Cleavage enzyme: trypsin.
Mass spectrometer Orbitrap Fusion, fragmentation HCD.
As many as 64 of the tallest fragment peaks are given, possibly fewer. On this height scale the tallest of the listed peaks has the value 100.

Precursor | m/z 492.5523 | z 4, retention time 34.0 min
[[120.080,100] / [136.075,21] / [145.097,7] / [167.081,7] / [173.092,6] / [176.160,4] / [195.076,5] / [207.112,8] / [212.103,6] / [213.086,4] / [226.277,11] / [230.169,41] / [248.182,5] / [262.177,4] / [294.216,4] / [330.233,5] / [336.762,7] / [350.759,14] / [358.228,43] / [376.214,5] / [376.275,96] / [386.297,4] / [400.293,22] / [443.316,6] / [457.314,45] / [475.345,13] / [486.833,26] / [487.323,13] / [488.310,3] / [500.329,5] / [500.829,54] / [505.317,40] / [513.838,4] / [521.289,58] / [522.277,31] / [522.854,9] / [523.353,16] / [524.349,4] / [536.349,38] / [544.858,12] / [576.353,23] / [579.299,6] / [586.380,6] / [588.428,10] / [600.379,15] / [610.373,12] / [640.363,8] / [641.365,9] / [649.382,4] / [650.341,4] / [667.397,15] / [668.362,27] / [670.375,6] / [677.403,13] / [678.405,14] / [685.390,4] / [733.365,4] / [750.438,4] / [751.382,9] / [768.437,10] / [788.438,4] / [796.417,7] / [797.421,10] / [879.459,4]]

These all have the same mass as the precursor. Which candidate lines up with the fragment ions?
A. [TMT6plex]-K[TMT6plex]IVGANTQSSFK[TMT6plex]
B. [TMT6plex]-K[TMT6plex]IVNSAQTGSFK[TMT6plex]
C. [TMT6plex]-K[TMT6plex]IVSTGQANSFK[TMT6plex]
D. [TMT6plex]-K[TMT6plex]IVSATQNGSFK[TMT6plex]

B, peptide [TMT6plex]-K[TMT6plex]IVNSAQTGSFK[TMT6plex]. Matched ions (b and y): 7 for A, 12 for B, 8 for C and 8 for D.

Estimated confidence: 0.99
Peak assignments: 376.28 -> y1, 262.18 -> y2++, 610.37 -> y3, 667.40 -> y4, 768.44 -> y5, 294.22 -> b1++, 350.76 -> b2++, 400.29 -> b3++, 457.31 -> b4++, 500.83 -> b5++, 536.35 -> b6++, 600.38 -> b7++, 649.38 -> y4-H2O, 750.44 -> y5-H2O, 376.21 -> y5-NH3++, 120.08 -> Imm-F, 230.17 -> cleaved tag